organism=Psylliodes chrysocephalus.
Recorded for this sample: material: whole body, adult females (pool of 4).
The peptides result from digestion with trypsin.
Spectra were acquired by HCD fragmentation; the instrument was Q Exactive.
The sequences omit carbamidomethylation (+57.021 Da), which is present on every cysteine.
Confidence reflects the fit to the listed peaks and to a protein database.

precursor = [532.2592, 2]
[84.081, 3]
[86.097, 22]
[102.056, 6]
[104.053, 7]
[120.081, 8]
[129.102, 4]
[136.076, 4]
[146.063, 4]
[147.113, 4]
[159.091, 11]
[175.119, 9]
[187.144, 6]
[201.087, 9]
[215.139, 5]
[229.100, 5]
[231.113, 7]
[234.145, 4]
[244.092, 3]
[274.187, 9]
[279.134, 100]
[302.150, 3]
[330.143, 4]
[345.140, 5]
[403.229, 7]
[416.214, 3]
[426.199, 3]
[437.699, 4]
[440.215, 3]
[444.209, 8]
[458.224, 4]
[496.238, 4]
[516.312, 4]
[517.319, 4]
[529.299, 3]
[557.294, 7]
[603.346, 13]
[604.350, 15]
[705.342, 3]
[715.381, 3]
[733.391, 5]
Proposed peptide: ITGADVPMPY
Confidence: fair
Precursor neutral mass: 1062.504 Da
Assigned peaks: 86.097 (imm L/I); 104.053 (imm M); 136.076 (imm Y); 187.144 (a2+); 215.139 (b2+); 229.100 (int PM); 244.092 (int GAD); 279.134 (y2+); 345.140 (int TGAD); 440.215 (b5-H2O+); 458.224 (b5+); 529.299 (a6+); 557.294 (b6+)